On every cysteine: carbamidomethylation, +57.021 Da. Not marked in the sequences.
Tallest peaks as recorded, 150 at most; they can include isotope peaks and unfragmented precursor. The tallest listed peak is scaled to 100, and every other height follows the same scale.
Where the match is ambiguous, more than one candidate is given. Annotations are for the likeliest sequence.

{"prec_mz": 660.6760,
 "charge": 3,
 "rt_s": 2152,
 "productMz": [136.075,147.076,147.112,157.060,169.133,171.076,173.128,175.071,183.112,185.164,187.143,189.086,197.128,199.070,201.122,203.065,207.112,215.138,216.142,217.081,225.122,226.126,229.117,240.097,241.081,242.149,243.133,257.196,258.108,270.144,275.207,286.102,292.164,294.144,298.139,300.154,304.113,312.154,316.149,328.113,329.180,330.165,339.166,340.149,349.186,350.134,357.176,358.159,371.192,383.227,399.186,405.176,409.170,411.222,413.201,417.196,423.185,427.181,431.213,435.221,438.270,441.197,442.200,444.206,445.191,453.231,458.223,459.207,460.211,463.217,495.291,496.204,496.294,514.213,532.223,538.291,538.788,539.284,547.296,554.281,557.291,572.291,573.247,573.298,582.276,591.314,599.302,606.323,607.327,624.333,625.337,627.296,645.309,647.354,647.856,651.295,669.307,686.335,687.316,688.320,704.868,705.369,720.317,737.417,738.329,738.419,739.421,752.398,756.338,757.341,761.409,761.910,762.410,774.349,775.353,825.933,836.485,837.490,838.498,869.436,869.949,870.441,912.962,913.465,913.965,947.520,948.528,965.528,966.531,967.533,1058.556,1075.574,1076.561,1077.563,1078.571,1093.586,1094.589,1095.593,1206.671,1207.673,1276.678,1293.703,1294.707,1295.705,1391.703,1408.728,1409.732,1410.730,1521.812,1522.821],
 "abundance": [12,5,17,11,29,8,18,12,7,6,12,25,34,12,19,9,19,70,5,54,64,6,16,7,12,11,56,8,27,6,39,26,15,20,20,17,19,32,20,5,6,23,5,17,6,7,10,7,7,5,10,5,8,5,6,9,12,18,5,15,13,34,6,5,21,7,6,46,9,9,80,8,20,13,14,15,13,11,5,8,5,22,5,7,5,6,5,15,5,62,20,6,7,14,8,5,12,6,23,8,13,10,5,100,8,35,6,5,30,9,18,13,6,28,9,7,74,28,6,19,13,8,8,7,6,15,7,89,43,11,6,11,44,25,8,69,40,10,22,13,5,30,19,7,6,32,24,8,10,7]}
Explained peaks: no ion series assigned
Proposed peptide: unassigned

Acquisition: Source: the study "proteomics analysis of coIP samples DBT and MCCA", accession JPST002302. The material is from Mus musculus. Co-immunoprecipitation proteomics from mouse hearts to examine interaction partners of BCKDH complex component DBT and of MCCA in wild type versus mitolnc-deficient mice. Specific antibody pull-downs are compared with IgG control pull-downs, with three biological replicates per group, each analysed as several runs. Experimental condition: genotype: wild type; treatment: anti-MCCA antibody pull-down. The protein sample was treated with trypsin for digestion. Spectra from Q Exactive, fragmentation method HCD.